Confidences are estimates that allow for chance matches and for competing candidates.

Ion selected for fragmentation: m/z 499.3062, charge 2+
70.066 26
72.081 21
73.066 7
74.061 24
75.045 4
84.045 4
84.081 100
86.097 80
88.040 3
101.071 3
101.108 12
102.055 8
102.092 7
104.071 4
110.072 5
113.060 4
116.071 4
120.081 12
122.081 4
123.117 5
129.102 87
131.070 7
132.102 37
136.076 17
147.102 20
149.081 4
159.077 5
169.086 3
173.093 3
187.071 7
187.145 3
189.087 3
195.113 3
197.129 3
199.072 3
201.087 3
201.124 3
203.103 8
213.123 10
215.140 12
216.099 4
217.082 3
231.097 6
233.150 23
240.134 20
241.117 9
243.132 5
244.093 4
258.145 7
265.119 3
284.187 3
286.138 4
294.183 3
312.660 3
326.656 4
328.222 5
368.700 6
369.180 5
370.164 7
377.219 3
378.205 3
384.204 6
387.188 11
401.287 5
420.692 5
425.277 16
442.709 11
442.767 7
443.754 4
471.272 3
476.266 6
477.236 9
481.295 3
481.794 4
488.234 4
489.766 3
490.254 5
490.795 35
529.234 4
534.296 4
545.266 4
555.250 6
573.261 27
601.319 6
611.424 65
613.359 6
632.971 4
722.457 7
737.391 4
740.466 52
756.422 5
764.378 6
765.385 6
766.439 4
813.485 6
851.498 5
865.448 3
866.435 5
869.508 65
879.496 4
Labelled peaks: imm P (70.066), imm E-H2O (84.045), imm K-NH3 (84.081), imm L/I (86.097), a(1) (101.108), imm E (102.055), y(1) (132.102), b(2)-H2O (240.134), b(2)-NH3 (241.117), b(2) (258.145), b(6)-NH3^2 (368.700), b(3)-H2O (369.180), b(3)-NH3 (370.164), b(6)^2 (377.219), b(3) (387.188), y(3) (401.287), parent-NH3^2 (490.795), y(5) (611.424), y(6)-H2O (722.457), y(6) (740.466), y(7)-H2O (851.498), y(7) (869.508)
ID: KEEPIRLL
How sure: 99%
Bonds covered: 6 of 7
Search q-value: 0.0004
Precursor neutral mass: 996.598 Da
Order taken from the database: P4-I5

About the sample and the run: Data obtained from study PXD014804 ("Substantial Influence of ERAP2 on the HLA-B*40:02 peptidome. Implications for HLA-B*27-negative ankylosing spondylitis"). Taxonomy: Homo sapiens. Experimental condition: strain: HMy2.C1R transfected with HLA-B*40:02; material: B lymphoblastoid cells; extract: HLA class I-bound peptides (W6/32 immunoaffinity, acid elution). Proteolytic digestion was not part of the sample preparation. The fragmentation method was HCD, and the measurements were made on Q Exactive.